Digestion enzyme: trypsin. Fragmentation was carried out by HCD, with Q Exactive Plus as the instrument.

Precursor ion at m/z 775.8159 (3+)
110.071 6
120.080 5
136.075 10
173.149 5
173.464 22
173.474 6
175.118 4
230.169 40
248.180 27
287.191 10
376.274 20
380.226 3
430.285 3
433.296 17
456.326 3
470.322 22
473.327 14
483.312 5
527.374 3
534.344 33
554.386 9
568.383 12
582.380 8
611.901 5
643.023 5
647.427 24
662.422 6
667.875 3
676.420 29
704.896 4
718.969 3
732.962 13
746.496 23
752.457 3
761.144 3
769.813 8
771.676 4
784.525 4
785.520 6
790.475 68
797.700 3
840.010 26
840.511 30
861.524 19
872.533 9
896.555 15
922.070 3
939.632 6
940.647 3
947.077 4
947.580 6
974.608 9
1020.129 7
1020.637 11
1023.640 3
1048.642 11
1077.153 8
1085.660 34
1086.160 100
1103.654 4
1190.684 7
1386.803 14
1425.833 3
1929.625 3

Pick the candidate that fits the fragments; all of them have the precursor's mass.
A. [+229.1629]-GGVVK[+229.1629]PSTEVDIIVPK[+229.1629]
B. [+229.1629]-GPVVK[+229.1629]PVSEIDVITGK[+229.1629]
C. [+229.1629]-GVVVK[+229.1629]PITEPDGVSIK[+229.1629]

B
Matching b and y ions: 4 for A, 26 for B and 3 for C.

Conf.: 0.99
Ions assigned: 790.475 is b11++, 230.169 is whole tag, 534.344 is y3, 840.511 is b12++ isotope, 676.420 is b9++, 840.010 is b12++, 647.427 is y4, 746.496 is y5, 470.322 is b5++, 376.274 is y1, 861.524 is y6, 433.296 is y2, 896.555 is b13++, 1386.803 is y11, 732.962 is b10++, 568.383 is b7++, 1020.637 is y15++ isotope, 287.191 is b1, 974.608 is y7, 872.533 is y12++, 554.386 is a4, 582.380 is b4, 769.813 is precursor-H2O+++, 1020.129 is y15++, 1190.684 is y9, 947.580 is b14++ isotope, 939.632 is b5, 611.901 is b8++, 483.312 is b3, 1103.654 is y8, 947.077 is b14++, 922.070 is y13++